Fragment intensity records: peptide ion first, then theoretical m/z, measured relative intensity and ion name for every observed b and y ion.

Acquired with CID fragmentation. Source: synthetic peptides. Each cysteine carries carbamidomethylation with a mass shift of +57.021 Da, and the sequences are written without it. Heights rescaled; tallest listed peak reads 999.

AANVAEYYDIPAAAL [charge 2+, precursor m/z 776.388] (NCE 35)
257.1244 5 b3
274.1761 14 y3
345.2133 10 y4
356.1928 25 b4
427.2299 39 b5
442.2660 676 y5
555.3501 80 y6
556.2725 180 b6
670.3770 120 y7
719.3359 437 b7
833.4404 585 y8
882.3992 163 b8
996.5037 318 y9
997.4261 187 b9
1110.5103 999 b10
1125.5463 45 y10
1196.5834 33 y11
1207.5630 12 b11
1278.6001 27 b12
1295.6519 10 y12
1349.6372 137 b13
1409.6947 1 y13
1420.6743 14 b14

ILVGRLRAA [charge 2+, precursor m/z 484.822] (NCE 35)
161.0921 50 y2
227.1754 518 b2
270.1868 29 b5++
293.6928 38 y5++
317.1932 59 y3
322.2036 45 y6++
326.2438 68 b3
371.7378 205 y7++
383.2653 163 b4
404.7794 999 b7++
428.2798 227 y8++
430.2773 246 y4
440.2980 653 b8++
539.3664 112 b5
586.3784 17 y5
643.3998 88 y6
652.4504 95 b6
742.4683 119 y7
808.5516 45 b7
855.5523 25 y8
879.5887 18 b8

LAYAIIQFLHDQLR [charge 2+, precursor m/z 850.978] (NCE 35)
288.2030 54 y2
348.1918 137 b3
416.2616 443 y3
419.2289 291 b4
464.7536 35 y7++
528.7829 78 y8++
531.2885 407 y4
532.3130 397 b5
585.3250 120 y9++
585.8372 120 b10++
641.8669 113 y10++
645.3970 189 b6
668.3475 815 y5
677.3855 372 y11++
707.3799 153 b12++
758.9172 664 y12++
763.9219 101 b13++
773.4556 201 b7
781.4315 679 y6
794.4357 321 y13++
920.5240 249 b8
928.4999 921 y7
1033.6080 213 b9
1056.5585 790 y8
1169.6426 999 y9
1170.6670 636 b10
1282.7267 265 y10
1285.6940 296 b11
1353.7638 62 y11
1413.7526 73 b12
1516.8270 23 y12
1526.8365 161 b13

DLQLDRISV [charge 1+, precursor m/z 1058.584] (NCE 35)
357.1768 33 b3
470.2609 22 b4
474.3035 279 y4
585.2878 12 b5
589.3304 12 y5
702.4145 8 y6
741.3890 110 b6
830.4730 44 y7
854.4730 51 b7
941.5051 101 b8
943.5571 999 y8

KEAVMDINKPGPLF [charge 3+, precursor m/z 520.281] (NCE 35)
166.0863 77 y1
258.1448 5 b2
279.1703 5 y2
280.1490 4 b5++
329.1819 14 b3
329.6998 14 y6++
337.6625 23 b6++
376.2231 12 y3
386.7213 87 y7++
394.2046 161 b7++
428.2504 78 b4
433.2445 7 y4
443.2633 85 y8++
451.2260 59 b8++
500.7767 37 y9++
530.2973 235 y5
559.2908 58 b5
563.7999 2 b10++
566.2970 12 y10++
592.3106 36 b11++
615.8312 2 y11++
640.8370 14 b12++
651.3497 5 y12++
658.3923 84 y6
674.3178 267 b6
697.3790 999 b13++
715.8710 14 y13++
772.4352 323 y7
787.4019 91 b7
885.5193 11 y8
901.4448 64 b8
1000.5462 5 y9
1029.5398 1 b9
1131.5867 1 y10

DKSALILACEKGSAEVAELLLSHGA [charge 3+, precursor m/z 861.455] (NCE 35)
242.6293 1 y5++
244.1292 10 b2
258.1448 2 b5++
284.1353 92 y3
299.1714 3 y6++
331.1612 25 b3
355.7134 6 y7++
371.1674 158 y4
371.2289 158 b7++
402.1983 36 b4
406.7475 2 b8++
420.2347 2 y8++
484.2514 208 y5
486.7628 11 b9++
505.2875 7 y10++
515.2824 114 b5
551.2841 11 b10++
569.8088 19 y11++
597.3355 228 y6
605.3273 9 y12++
615.3315 20 b11++
628.3665 307 b6
643.8423 27 b12++
677.3541 8 y14++
687.3583 73 b13++
710.4196 198 y7
722.8768 53 b14++
741.4016 353 y15++
741.4505 353 b7
787.3981 223 b15++
805.9229 49 y16++
836.9324 330 b16++
839.4622 275 y8
872.4509 209 b17++
885.9382 280 y17++
910.4993 518 y9
921.4567 539 y18++
936.9722 339 b18++
972.5182 61 b9
977.9988 765 y19++
993.5142 561 b19++
1009.5677 240 y10
1034.5408 659 y20++
1050.0563 773 b20++
1091.0829 370 y21++
1101.5609 79 b10
1106.5983 613 b21++
1126.6014 330 y22++
1138.6102 140 y11
1150.1144 421 b22++
1170.1174 999 y23++
1209.6473 101 y12
1218.6438 54 b23++
1229.6559 46 b11
1286.6772 11 b12
1296.6794 41 y13
1353.7009 126 y14
1373.7094 13 b13
1444.7465 13 b14
1481.7958 14 y15
1573.7891 11 b15
1610.8384 7 y16
1672.8574 9 b16
1743.8945 6 b17
1770.8690 5 y17
1841.9062 3 y18
1872.9371 1 b18
1954.9902 1 y19

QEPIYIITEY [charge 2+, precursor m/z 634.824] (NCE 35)
182.0812 43 y1
258.1085 15 b2
311.1237 73 y2
412.1714 155 y3
468.2453 42 b4
525.2555 680 y4
638.3396 3 y5
744.3926 999 b6
801.4029 77 y6
857.4767 278 b7
958.5244 94 b8
1087.5670 143 b9

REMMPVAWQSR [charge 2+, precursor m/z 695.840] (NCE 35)
262.1510 54 y2
286.1510 100 b2
323.1460 13 b5++
324.1666 6 y5++
390.2096 73 y3
408.1988 21 b7++
417.1915 97 b3
422.2272 38 y7++
487.7475 30 y8++
501.2384 46 b8++
548.2319 463 b4
553.2677 7 y9++
565.2677 31 b9++
576.2889 148 y4
608.7837 38 b10++
617.7890 13 y10++
645.2847 70 b5
647.3260 235 y5
744.3531 498 b6
746.3944 56 y6
815.3903 999 b7
843.4471 986 y7
974.4877 402 y8
1001.4695 527 b8
1105.5281 676 y9
1129.5281 329 b9
1216.5602 387 b10
1234.5707 788 y10

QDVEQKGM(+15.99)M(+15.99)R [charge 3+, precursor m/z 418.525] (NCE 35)
175.1190 24 y1
244.0928 106 b2
322.1544 290 y2
327.6567 544 y5++
343.1612 155 b3
364.6823 58 b6++
391.6860 928 y6++
393.1931 88 b7++
456.2073 999 y7++
469.1898 124 y3
505.7415 263 y8++
526.2112 54 y4
563.2550 178 y9++
911.4073 11 y7